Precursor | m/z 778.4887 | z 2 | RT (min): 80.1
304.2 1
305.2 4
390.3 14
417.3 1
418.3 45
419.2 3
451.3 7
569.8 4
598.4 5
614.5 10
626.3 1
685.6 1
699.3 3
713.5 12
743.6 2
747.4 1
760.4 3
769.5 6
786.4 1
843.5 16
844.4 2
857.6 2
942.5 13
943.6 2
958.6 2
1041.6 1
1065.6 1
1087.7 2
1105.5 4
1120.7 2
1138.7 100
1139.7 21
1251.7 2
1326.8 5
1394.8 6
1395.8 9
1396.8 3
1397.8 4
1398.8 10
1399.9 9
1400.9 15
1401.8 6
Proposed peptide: (+304.21)-LPVVGSTFK(+304.21) (firm, 99%)
Modified residues: a TMTpro tag on the N-terminus and a TMTpro tag on K9
Chemical formula: C61[13C]14H124N12[15N]4O18
Precursor mass error: -0.1 ppm
Share of listed intensity explained: 74%
Source protein: Glutathione hydrolase proenzyme (KY5_6696, A0A291QJS0)
Species: Streptomyces formicae
Observed mass: 1554.963 Da
Fragment ions: 1138.7 y8; 418.3 b1; 1139.7 y8+i; 843.5 y5; 390.3 a1; 942.5 y6; 713.5 b4; 614.5 b3; 451.3 y1; 598.4 y2; 569.8 y8^2; 1105.5 b8; 419.2 b1+i; 699.3 y3; 844.4 y5+i; 1087.7 b8-18; 943.6 y6+i; 958.6 b7; 1120.7 y8-18; 857.6 b6; 1041.6 y7

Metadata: Taxon: Streptomyces formicae. Sample conditions: material: whole-cell biomass; medium: SFM agar; time: 5 days growth. enzyme=trypsin. Fragmentation: CID; instrument: Orbitrap Eclipse. Fragments were measured at unit resolution, so match them within 0.5 m/z.